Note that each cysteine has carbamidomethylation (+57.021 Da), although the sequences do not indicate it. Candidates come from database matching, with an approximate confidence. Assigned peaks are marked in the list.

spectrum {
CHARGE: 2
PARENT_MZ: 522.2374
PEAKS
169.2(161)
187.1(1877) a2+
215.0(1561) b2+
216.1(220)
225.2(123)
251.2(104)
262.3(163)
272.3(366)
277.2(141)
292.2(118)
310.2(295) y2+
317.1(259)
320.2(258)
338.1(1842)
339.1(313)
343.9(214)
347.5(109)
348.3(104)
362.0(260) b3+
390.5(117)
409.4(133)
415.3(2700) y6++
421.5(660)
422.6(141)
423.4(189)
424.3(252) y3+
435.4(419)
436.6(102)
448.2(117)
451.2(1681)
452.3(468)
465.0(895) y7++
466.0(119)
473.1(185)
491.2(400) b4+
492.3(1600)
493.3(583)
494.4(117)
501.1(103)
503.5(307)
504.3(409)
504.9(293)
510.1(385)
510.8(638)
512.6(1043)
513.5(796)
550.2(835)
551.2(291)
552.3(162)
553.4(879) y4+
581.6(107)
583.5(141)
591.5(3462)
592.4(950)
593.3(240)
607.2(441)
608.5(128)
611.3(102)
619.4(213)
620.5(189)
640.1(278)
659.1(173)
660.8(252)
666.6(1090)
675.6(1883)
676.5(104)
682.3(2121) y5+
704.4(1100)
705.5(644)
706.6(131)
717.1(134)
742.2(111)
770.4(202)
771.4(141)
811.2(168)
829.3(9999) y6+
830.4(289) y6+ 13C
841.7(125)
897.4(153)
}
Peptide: DVFEENYK - 0.99
Modified residues: none | Molecular formula: C47H66N10O17 | Theoretical neutral mass: 1042.4607 Da | Precursor error: -0.5 ppm | Share of listed intensity explained: 43% | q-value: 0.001 | Measured neutral mass: 1042.460 Da

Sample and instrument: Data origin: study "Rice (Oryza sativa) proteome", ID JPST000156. The sample material stems from Oryza sativa. Cleavage enzyme: trypsin. Instrument = LTQ Orbitrap. MS2 resolution: low (0.5 m/z tolerance).